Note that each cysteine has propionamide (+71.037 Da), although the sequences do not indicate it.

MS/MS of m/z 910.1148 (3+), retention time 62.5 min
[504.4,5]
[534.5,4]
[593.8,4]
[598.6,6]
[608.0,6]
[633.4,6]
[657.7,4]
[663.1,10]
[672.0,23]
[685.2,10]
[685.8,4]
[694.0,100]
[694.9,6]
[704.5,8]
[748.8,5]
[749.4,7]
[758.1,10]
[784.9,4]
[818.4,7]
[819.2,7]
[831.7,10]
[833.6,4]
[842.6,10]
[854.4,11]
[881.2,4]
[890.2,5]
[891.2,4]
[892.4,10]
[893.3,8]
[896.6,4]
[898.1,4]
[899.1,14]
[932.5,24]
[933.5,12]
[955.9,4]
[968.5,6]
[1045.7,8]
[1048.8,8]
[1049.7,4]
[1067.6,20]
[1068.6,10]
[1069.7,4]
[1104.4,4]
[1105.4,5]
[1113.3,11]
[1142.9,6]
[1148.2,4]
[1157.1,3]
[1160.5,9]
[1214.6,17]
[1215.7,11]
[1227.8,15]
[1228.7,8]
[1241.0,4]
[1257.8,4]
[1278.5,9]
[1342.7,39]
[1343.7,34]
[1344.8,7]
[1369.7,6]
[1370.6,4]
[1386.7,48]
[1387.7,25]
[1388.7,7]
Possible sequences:
- TFALNHGLNVFQPEDINNAESLER, 99%
Modifications: none
Chemical formula: C119H182N34O40
Theoretical neutral mass: 2727.3253 Da
Precursor mass error: -1.0 ppm
Intensity explained: 70%
Backbone bonds with an ion: 11 of 23
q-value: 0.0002
Observed mass: 2727.323 Da
Fragment ions:
- 504.4: y4
- 633.4: y5
- 818.4: y7
- 932.5: y8
- 1045.7: y9
- 1160.5: y10
- 1386.7: y12
- 694.0: y12^2+
- 758.1: y13^2+
- 831.7: y14^2+
- 854.4: b8
- 968.5: b9
- 1067.6: b10
- 1214.6: b11
- 608.0: b11^2+
- 1342.7: b12
- 672.0: b12^2+
- 784.9: b14^2+
- 842.6: b15^2+
- 899.1: b16^2+
- 955.9: b17^2+
- 1048.8: b19^2+
- 1113.3: b20^2+
- 933.5: y8 isotope
- 1068.6: b10 isotope
- 1215.7: b11 isotope
- 1343.7: b12 isotope
- 1387.7: y12 isotope

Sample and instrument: Conditions of this sample: run type: fraction series; organism: Methanosaeta and Candidatus Velamenicoccus archaeovorus (enrichment culture); material: cells; medium: methanogenic medium with limonene as carbon source; extract: 10 000 S pellet (10kS cells); fraction: gel slice 02. Digestion: trypsin. Instrument used: LTQ Orbitrap Velos. Fragmentation used: CID. Expect fragment mass errors of up to 0.5 m/z.